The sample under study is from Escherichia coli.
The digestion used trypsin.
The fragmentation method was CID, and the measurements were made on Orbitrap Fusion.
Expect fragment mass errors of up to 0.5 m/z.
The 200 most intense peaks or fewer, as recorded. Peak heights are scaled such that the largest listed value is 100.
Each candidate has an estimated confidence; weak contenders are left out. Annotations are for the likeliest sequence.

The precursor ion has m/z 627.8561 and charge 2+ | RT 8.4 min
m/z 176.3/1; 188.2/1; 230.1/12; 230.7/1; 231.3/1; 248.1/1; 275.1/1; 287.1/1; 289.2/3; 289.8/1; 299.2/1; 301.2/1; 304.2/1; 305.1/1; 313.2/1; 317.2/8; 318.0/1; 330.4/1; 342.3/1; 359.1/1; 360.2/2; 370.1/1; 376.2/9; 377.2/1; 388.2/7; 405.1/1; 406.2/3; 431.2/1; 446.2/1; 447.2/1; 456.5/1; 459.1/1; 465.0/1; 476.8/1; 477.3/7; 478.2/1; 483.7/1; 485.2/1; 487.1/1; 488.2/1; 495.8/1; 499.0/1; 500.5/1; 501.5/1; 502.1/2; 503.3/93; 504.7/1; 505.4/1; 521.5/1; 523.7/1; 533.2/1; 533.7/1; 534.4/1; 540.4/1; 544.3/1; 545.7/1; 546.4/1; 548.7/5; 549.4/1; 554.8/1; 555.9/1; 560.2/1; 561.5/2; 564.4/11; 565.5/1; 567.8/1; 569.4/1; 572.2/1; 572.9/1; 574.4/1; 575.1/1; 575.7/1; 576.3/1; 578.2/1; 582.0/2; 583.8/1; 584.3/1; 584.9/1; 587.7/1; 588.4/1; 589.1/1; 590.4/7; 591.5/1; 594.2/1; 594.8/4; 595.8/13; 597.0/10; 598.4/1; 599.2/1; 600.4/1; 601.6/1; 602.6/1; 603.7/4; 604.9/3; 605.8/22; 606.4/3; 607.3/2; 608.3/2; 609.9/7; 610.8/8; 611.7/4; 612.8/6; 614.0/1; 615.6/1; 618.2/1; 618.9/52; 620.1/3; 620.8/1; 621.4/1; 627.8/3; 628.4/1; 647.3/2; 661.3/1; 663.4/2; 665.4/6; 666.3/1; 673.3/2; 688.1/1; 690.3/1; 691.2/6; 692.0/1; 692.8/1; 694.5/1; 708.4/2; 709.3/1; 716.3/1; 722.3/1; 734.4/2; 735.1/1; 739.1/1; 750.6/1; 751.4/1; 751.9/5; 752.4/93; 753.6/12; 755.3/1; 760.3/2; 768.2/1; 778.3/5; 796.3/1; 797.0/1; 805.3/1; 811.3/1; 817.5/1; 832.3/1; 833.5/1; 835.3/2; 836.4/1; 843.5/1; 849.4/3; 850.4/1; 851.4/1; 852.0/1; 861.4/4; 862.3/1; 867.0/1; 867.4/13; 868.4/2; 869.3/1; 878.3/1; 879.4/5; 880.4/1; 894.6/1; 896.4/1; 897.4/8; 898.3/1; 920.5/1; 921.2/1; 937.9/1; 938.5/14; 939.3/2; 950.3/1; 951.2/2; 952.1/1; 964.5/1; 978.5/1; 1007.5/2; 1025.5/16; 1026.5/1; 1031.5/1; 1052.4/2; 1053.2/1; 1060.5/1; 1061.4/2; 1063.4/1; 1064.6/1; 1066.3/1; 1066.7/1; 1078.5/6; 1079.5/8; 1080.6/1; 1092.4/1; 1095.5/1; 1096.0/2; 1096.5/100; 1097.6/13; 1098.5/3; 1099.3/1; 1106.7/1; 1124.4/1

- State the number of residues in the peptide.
  Peptide length = 8 residues.

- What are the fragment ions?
  376.2,y1
477.3,y2
564.4,y3
665.4,y4
752.4,y5
867.4,y6
938.5,y7
317.2,b1
388.2,b2
503.3,b3
590.4,b4
691.2,b5
778.3,b6
879.4,b7
647.3,y4-H2O
734.4,y5-H2O
849.4,y6-H2O
861.4,b7-H2O
289.2,a1
360.2,a2
618.9,p-H2O++
377.2,y1 M+1
478.2,y2 M+1
565.5,y3 M+1
591.5,b4 M+1
666.3,y4 M+1
850.4,y6-H2O M+1
862.3,b7-H2O M+1
868.4,y6 M+1
880.4,b7 M+1
939.3,y7 M+1

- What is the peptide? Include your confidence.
  (tmt)-SADSTSTK(tmt)
Confidence: high
Other contenders: n/a

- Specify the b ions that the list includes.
  b1, b2, b3, b4, b5, b6 and b7.

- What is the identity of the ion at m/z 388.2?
  Peak at m/z 388.2, assigned b2: the first 2 residues (SA), charge 1+.

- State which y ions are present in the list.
  y1, y2, y3, y4, y5, y6 and y7.

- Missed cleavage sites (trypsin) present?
  Count: 0.